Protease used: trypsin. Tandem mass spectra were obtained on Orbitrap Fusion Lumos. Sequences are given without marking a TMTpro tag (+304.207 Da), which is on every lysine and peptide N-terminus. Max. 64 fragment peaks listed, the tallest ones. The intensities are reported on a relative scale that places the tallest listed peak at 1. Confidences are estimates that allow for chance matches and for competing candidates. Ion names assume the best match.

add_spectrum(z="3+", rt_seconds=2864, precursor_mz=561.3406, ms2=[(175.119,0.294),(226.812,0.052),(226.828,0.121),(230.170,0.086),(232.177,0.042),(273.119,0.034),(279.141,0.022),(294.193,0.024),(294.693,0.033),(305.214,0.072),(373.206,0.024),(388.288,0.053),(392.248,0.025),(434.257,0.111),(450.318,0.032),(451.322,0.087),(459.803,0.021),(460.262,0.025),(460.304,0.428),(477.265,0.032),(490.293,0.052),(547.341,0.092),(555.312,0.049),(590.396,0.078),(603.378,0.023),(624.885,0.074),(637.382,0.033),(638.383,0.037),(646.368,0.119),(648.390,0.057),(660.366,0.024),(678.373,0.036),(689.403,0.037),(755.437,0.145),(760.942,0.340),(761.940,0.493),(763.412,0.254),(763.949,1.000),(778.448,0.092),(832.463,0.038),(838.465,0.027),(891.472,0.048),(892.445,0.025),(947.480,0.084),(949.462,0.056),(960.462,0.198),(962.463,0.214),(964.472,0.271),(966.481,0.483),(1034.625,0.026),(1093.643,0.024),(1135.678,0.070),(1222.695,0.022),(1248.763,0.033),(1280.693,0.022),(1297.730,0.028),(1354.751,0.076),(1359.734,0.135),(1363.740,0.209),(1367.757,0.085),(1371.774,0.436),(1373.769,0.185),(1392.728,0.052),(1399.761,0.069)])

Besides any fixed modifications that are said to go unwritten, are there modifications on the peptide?
Nope.

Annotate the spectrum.
460.304: y5++, 175.119: y1+, 763.412: b4+, 434.257: b1+, 547.341: b2+, 590.396: y2-NH3+, 624.885: y8++, 305.214: whole tag, 1135.678: y7+, 648.390: b3+, 891.472: b5+, 1248.763: y8+, 1034.625: y6+

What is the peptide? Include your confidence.
1. EITDQAIKR [near certain]

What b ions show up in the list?
b1, b2, b3, b4 and b5.